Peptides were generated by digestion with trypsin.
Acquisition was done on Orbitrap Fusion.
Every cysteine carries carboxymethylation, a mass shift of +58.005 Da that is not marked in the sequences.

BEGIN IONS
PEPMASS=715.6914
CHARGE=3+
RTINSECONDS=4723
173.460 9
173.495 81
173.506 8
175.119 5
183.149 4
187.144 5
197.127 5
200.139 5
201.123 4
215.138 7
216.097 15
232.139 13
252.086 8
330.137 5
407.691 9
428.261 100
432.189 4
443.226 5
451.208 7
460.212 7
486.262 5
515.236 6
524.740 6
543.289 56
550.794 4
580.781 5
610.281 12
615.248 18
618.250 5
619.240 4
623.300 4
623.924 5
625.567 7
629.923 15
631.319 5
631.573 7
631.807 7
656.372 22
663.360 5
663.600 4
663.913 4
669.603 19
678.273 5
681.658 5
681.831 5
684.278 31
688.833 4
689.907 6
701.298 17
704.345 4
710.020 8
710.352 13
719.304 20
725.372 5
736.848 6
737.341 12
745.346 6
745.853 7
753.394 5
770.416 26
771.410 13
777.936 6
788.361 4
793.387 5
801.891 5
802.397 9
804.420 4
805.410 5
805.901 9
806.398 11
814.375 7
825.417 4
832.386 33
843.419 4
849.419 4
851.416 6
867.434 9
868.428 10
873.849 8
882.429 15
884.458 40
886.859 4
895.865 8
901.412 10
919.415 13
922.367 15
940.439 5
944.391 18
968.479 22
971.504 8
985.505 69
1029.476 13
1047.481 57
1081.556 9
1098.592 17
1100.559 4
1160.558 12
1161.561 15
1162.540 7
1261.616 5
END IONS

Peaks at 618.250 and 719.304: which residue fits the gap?
The spacing of 101.054 matches threonine (T), whose residue mass is 101.048.

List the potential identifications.
KACADATLSQITNNIDPVGR
Probability: 99%

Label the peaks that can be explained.
175.119 is y1+, 232.139 is y2+, 428.261 is y4+, 543.289 is y5+, 656.372 is y6+, 770.416 is y7+, 884.458 is y8+, 985.505 is y9+, 1098.592 is y10+, 200.139 is b2+, 432.189 is b4+, 618.250 is b6+, 719.304 is b7+, 832.386 is b8+, 919.415 is b9+, 460.212 is b9++, 1047.481 is b10+, 1160.558 is b11+, 580.781 is b11++, 1261.616 is b12+, 745.346 is b14++, 801.891 is b15++, 753.394 is y7-NH3+, 867.434 is y8-NH3+, 968.479 is y9-NH3+, 1081.556 is y10-NH3+, 701.298 is b7-H2O+, 814.375 is b8-H2O+, 407.691 is b8-H2O++, 901.412 is b9-H2O+, 451.208 is b9-H2O++, 1029.476 is b10-H2O+, 515.236 is b10-H2O++, 793.387 is b15-NH3++, 710.020 is parent-NH3+++, 187.144 is internal TL-CO, 197.127 is internal PV, 201.123 is internal LS, 215.138 is internal TL, 216.097 is internal SQ, 330.137 is internal TNN, 443.226 is internal ITNN, 710.352 is parent-NH3+++ isotope, 745.853 is b14++ isotope, 802.397 is b15++ isotope, 1161.561 is b11+ isotope

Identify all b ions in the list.
b2, b4, b6, b7, b8, b9, b10, b11, b12, b14 and b15.

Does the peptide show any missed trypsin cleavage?
1 left uncut: after K1.

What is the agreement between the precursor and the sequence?
The theoretical m/z is 715.6917, which gives an error of -0.4 ppm.